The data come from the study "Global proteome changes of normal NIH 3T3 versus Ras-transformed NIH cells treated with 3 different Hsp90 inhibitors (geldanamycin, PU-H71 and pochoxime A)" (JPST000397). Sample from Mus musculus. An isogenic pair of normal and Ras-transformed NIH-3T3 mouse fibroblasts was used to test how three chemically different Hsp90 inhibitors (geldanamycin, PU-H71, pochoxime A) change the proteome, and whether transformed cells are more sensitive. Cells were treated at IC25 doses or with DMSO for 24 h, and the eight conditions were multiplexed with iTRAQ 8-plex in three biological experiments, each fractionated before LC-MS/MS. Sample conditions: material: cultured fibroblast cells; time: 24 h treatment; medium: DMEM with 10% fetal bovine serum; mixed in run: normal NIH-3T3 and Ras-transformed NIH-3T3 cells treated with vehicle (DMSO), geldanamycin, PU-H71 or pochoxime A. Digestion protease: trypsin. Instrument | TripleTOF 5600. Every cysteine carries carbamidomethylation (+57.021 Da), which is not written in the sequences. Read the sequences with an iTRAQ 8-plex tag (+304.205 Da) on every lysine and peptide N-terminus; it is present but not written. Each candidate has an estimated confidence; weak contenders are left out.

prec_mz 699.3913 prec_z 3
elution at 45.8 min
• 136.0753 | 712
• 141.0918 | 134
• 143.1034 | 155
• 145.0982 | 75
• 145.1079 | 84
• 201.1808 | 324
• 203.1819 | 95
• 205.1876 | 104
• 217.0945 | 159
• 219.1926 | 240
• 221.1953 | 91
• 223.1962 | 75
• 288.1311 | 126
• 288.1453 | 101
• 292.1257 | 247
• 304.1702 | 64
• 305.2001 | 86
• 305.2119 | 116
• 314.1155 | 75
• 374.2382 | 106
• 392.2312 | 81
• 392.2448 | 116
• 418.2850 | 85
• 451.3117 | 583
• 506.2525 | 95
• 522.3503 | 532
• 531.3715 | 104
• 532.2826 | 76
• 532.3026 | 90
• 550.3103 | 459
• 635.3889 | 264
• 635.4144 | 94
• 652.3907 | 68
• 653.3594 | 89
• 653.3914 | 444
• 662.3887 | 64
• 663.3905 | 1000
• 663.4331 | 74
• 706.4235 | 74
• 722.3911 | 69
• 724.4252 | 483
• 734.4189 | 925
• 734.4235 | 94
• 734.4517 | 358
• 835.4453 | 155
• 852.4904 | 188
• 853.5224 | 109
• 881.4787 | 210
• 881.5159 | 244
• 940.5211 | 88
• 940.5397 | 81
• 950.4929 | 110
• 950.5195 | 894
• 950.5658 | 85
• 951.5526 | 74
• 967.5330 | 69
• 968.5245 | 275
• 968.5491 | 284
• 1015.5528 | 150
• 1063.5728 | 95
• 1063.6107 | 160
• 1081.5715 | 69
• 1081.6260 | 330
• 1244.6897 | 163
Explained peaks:
* 136.0753 = Imm-Y
* 292.1257 = int. YQ
* 305.2119 = tag ion
* 392.2448 = b1
* 451.3117 = y1
* 522.3503 = y2
* 532.3026 = b3-H2O
* 550.3103 = b3
* 653.3914 = y3
* 663.3905 = b4
* 724.4252 = y4
* 734.4235 = b5
* 835.4453 = y5-NH3
* 852.4904 = y5
* 881.5159 = b6
* 940.5397 = a7
* 950.5195 = b7-H2O
* 968.5245 = b7
* 1015.5528 = y6
* 1063.6107 = b8-H2O
* 1081.6260 = b8
* 1244.6897 = b9
Likeliest peptide: STGLAFSLYQAMAK
Estimated probability: 0.99
Competing matches: none
Chemical formula: C81[13C]14H154N22[15N]2O26S
Calculated monoisotopic mass: 2095.1597 Da
Precursor error: -3.6 ppm
Cleavages seen: 12 of 13
Protein: Serpin H1 (Serpinh1, P19324)
Residues: 46-59
Species: Mus musculus
Measured neutral mass: 2095.152 Da